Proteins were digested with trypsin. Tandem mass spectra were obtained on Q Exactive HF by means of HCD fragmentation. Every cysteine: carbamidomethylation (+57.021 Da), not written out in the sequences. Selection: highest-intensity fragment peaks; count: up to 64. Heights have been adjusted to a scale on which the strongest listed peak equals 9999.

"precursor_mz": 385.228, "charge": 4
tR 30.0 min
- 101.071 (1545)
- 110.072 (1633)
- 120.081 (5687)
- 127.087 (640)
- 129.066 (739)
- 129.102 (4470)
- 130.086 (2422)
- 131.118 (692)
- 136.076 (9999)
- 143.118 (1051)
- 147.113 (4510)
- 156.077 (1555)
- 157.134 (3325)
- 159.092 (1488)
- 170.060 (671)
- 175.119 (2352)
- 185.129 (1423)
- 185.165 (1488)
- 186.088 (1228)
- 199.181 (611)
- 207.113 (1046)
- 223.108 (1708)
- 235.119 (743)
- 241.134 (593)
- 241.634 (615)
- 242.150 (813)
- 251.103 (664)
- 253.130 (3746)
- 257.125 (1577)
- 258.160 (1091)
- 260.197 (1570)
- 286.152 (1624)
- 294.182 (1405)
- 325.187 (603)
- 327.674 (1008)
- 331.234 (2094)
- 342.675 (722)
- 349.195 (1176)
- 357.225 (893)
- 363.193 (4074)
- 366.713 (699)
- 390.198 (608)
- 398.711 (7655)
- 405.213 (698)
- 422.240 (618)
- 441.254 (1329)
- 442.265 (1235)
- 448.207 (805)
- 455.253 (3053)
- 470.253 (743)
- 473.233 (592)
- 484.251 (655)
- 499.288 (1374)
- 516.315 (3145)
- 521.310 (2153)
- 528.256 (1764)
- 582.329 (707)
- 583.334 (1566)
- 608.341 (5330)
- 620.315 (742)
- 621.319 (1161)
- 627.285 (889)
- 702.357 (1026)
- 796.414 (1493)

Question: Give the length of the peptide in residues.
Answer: It has 14 residues.

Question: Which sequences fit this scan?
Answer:
- KLM[Oxidation]HQAALLGQALK (prob. 0.99)

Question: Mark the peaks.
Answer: imm Q (101.071) | imm H (110.072) | y1-H2O (129.102) | y1-NH3 (130.086) | y1 (147.113) | internal GQA (257.125) | y2 (260.197) | b5++ (327.674) | y3 (331.234) | b6++ (363.193) | b7-NH3++ (390.198) | b7++ (398.711) | y4-NH3 (442.265) | b8++ (455.253) | y5-NH3 (499.288) | y5 (516.315) | b7 (796.414)

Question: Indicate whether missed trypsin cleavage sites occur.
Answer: 1, after K1.

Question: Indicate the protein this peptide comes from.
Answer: Thioredoxin reductase 1, cytoplasmic (Txnrd1, Q9JMH6), residues 182 to 195.

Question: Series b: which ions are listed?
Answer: b5, b6, b7 and b8.